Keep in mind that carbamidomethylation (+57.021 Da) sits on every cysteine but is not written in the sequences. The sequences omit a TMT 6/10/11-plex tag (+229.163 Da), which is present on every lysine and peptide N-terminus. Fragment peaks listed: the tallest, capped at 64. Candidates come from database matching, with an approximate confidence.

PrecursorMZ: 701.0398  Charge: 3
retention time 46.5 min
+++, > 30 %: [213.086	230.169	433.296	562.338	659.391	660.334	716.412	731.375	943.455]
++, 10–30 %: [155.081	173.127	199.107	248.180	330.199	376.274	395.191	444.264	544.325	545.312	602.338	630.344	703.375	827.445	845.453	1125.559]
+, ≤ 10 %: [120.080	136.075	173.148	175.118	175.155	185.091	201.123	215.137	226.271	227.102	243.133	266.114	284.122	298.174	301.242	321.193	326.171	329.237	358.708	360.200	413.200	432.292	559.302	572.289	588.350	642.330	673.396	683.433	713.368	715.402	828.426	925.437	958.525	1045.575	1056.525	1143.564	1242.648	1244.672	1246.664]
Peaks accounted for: [(376.274, "y1+ +K"), (433.296, "y2+ +G"), (562.338, "y3+ +E"), (659.391, "y4+ +P"), (330.199, "y4++"), (716.412, "y5+ +G"), (358.708, "y5++"), (845.453, "y6+ +E"), (1045.575, "y8+ +SL"), (329.237, "b1+ +V"), (444.264, "b2+ +D"), (545.312, "b3+ +T"), (660.334, "b4+ +N(deam)"), (731.375, "b5+ +A"), (828.426, "b6+ +P"), (943.455, "b7+ +D"), (1143.564, "b9+ +LS"), (544.325, "y3-H2O+"), (321.193, "y4-H2O++"), (827.445, "y6-H2O+"), (642.330, "b4-H2O+"), (713.368, "b5-H2O+"), (925.437, "b7-H2O+"), (1125.559, "b9-H2O+"), (301.242, "a1+"), (703.375, "a5+"), (155.081, "int GP"), (173.127, "int LS-CO"), (185.091, "int PD-CO"), (199.107, "int PE-CO"), (201.123, "int LS"), (213.086, "int PD"), (215.137, "int LE-CO"), (227.102, "int PE"), (243.133, "int LE"), (284.122, "int N(deam)AP"), (326.171, "int PDL"), (413.200, "int PDLS"), (230.169, "intact tag")]
Suggested sequence: VDTN(deam)APDLSLEGPEGK - 99%
Modifications: deamidation on N4
Elemental formula: C85[13C]8H151N19[15N]2O33
Calculated monoisotopic mass: 2100.0992 Da
Precursor error: -0.8 ppm
Intensity explained: 84%
Bonds covered: 15 of 15
Protein match: Neuroblast differentiation-associated protein AHNAK (AHNAK, Q09666)
Order not shown by the fragments: none

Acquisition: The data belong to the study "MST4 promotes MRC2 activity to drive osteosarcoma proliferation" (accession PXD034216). The sample was prepared from Homo sapiens. The digesting enzyme was trypsin. Acquisition: HCD on Orbitrap Fusion.